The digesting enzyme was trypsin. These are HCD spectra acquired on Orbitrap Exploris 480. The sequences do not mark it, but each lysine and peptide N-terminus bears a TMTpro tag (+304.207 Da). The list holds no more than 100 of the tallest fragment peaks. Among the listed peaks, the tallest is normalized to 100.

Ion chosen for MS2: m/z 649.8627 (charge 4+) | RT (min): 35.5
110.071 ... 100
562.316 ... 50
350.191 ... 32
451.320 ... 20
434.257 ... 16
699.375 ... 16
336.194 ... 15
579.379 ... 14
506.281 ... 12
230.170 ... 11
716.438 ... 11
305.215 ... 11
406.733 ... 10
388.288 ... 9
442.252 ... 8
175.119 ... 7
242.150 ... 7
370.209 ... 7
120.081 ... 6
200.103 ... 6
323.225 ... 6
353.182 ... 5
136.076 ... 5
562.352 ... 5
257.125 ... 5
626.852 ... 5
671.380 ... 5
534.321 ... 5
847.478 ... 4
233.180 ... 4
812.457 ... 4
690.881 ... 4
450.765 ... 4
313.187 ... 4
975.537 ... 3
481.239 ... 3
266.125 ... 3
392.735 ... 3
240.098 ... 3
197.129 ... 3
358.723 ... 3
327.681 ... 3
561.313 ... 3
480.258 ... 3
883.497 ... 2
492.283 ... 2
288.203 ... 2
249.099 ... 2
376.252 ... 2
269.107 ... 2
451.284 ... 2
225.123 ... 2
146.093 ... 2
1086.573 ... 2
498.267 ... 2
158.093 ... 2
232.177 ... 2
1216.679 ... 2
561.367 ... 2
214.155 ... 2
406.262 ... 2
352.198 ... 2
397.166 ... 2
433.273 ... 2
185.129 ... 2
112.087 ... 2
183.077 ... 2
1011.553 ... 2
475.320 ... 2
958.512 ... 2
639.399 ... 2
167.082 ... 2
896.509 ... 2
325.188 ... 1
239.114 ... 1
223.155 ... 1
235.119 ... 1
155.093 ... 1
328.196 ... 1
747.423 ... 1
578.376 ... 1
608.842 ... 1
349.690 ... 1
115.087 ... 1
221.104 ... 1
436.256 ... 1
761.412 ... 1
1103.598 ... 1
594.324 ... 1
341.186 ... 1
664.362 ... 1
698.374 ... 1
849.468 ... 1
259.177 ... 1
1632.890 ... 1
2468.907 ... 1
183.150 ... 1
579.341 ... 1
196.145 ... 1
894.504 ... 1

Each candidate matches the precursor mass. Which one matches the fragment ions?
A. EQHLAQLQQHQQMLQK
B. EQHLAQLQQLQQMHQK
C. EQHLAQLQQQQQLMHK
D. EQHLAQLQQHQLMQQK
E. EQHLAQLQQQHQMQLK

Candidate B, EQHLAQLQQLQQMHQK. b and y ions that find a matching peak: 16 for A, 22 for B, 15 for C, 16 for D and 15 for E.

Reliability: 99%
Annotation: 110.07: imm. H, 185.13: LA internal, 200.10: AQ internal, 214.16: QL-CO internal, 242.15: QL internal, 257.13: QQ internal, 266.13: QH internal, 269.11: MH internal, 305.22: intact tag, 313.19: LAQ internal, 341.19: b3-H2O 2+, 350.19: b3 2+, 358.72: y3 2+, 370.21: QLQ internal, 397.17: QMH internal, 406.26: a1, 406.73: b4 2+, 434.26: b1, 442.25: b5 2+, 451.32: y1, 498.27: QLQQ internal, 506.28: b6 2+, 534.32: a2, 561.37: y2-H2O, 562.32: b2, 562.35: y2-NH3, 579.38: y2, 608.84: y7 2+, 626.85: b8 2+, 664.36: y8-NH3 2+, 671.38: a3, 690.88: b9 2+, 699.38: b3, 716.44: y3, 747.42: b10 2+, 812.46: b4, 847.48: y4, 883.50: b5, 958.51: y5-NH3, 975.54: y5, 1011.55: b6, 1086.57: y6-NH3, 1103.60: y6, 1216.68: y7